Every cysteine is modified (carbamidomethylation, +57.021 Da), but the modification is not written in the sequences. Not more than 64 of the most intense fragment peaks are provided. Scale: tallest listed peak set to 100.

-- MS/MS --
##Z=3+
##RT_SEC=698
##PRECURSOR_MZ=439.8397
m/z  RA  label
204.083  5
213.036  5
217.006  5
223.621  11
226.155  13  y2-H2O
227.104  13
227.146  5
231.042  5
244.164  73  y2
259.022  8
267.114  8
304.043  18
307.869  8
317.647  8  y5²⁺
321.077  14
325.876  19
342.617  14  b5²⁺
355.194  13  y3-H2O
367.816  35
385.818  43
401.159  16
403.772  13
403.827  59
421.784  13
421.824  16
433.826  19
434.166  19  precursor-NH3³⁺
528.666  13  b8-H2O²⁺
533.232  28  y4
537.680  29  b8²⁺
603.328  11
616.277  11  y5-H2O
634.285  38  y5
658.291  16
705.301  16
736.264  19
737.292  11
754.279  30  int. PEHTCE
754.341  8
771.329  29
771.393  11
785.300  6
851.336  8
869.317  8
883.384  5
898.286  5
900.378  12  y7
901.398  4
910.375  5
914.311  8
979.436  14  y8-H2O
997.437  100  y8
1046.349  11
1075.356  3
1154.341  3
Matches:
1. CCPEHTCEPK - 0.99
Mods: only the fixed ones
Theoretical neutral mass: 1316.4948 Da
Intensity explained: 44%
Organism: Oncorhynchus mykiss
Order taken from the database: E4-H5, C7-E8, P9-K10

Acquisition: Organism: Oncorhynchus mykiss. The sample: material: posterior intestinal mucosa; treatment: mock exposure (sterile tryptic soya broth); time: 3 days post exposure; extract: FASP tryptic digest. The protease used was trypsin. Note that the instrument was TripleTOF 5600.